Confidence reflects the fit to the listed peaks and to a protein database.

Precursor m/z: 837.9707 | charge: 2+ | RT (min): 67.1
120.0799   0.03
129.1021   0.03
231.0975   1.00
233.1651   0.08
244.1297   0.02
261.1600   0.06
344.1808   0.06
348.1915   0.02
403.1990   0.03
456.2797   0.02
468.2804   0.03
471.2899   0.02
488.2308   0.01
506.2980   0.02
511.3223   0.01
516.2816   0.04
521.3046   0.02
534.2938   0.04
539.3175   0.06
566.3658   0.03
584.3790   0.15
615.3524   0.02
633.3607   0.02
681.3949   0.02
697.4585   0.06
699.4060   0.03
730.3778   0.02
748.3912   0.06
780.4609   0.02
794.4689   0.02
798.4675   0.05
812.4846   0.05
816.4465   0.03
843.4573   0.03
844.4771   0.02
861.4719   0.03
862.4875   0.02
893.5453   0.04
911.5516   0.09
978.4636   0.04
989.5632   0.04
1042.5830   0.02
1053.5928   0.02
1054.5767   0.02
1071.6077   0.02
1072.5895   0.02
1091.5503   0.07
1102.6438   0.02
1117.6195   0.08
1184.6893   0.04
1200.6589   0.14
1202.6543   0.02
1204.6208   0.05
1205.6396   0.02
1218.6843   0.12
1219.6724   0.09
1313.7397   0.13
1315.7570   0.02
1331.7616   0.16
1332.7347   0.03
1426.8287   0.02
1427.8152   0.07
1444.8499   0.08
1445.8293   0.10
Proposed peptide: IFSSVVDLKQTIIPD
Posterior probability: 99%
Chemical formula: C77H127N17O24; Error: +1.7 ppm; Share of listed intensity explained: 63%; Backbone bonds with an ion: 11 of 14; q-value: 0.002; Measured neutral mass: 1673.927 Da; Order not shown by the fragments: I1-F2, S4-V5, P14-D15
Matched peaks:
120.0799   0.03 imm. F
129.1021   0.03 ?
231.0975   1.00 y2
233.1651   0.08 a2
244.1297   0.02 ?
261.1600   0.06 b2
344.1808   0.06 y3
348.1915   0.02 b3
403.1990   0.03 ?
456.2797   0.02 VDLK internal
468.2804   0.03 ?
471.2899   0.02 LKQT internal
488.2308   0.01 ?
506.2980   0.02 a5
511.3223   0.01 ?
516.2816   0.04 b5-H2O
521.3046   0.02 ?
534.2938   0.04 b5
539.3175   0.06 ?
566.3658   0.03 ?
584.3790   0.15 ?
615.3524   0.02 b6-H2O
633.3607   0.02 b6
681.3949   0.02 ?
697.4585   0.06 ?
699.4060   0.03 ?
730.3778   0.02 b7-H2O
748.3912   0.06 b7
780.4609   0.02 ?
794.4689   0.02 ?
798.4675   0.05 ?
812.4846   0.05 ?
816.4465   0.03 ?
843.4573   0.03 b8-H2O
844.4771   0.02 ?
861.4719   0.03 b8
862.4875   0.02 ?
893.5453   0.04 ?
911.5516   0.09 ?
978.4636   0.04 ?
989.5632   0.04 b9
1042.5830   0.02 y9
1053.5928   0.02 ?
1054.5767   0.02 ?
1071.6077   0.02 ?
1072.5895   0.02 ?
1091.5503   0.07 ?
1102.6438   0.02 ?
1117.6195   0.08 b10
1184.6893   0.04 ?
1200.6589   0.14 b11-H2O
1202.6543   0.02 ?
1204.6208   0.05 ?
1205.6396   0.02 ?
1218.6843   0.12 b11
1219.6724   0.09 ?
1313.7397   0.13 b12-H2O
1315.7570   0.02 ?
1331.7616   0.16 b12
1332.7347   0.03 ?
1426.8287   0.02 b13-H2O
1427.8152   0.07 b13-NH3
1444.8499   0.08 b13
1445.8293   0.10 ?

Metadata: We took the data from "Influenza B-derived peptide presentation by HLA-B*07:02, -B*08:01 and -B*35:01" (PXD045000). Species sampled: Homo sapiens. Conditions of this sample: strain: C1R.B*07:02; material: B-lymphoblastoid cells; genotype: transfected with HLA-B*07:02; treatment: uninfected; extract: HLA class I peptides immunopurified with W6/32 antibody; fraction: pool 9. Note that the peptides were measured with no protease digestion. Measurements were performed with Q Exactive as the instrument.